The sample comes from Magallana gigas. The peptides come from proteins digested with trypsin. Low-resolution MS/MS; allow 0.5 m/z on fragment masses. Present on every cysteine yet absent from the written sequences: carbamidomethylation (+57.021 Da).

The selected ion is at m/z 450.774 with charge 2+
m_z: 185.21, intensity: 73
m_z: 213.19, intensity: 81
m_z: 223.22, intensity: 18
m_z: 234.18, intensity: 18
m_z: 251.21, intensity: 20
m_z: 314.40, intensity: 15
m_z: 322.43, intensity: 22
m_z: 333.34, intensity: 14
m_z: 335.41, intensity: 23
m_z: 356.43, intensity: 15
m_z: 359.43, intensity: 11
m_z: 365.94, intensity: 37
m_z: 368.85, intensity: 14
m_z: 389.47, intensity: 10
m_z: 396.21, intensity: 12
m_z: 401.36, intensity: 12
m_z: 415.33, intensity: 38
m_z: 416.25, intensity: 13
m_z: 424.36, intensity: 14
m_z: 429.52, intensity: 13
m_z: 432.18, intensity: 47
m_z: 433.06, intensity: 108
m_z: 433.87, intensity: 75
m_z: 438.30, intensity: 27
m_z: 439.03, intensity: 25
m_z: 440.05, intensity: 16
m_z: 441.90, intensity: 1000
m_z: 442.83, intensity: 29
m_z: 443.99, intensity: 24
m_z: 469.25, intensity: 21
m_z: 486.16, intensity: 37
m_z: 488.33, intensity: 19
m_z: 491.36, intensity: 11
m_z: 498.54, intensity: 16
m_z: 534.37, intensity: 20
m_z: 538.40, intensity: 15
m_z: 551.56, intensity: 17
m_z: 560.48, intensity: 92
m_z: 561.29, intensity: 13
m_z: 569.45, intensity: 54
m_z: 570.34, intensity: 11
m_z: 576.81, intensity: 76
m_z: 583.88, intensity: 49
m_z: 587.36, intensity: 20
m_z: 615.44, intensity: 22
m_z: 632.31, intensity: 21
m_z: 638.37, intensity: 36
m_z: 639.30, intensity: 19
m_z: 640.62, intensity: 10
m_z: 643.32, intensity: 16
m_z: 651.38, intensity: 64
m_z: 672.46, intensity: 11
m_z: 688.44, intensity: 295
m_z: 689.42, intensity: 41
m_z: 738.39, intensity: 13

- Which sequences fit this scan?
  VLTTPELK, probability 99%

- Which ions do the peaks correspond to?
  185.21 a2; 213.19 b2; 415.33 b4; 416.25 b4 M+1; 441.90 p-18^2; 469.25 y4-17; 569.45 y5-18; 688.44 y6; 689.42 y6 M+1

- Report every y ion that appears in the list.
  y6.

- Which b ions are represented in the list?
  b2 and b4.

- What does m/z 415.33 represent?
  m/z 415.33 is labelled b4, which refers to the first 4 residues (VLTT), charge 1+.

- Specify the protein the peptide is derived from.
  Aspartate aminotransferase (A0A8W8JXT7), residues 329 to 336 (not unique: other genes encoding it, 5).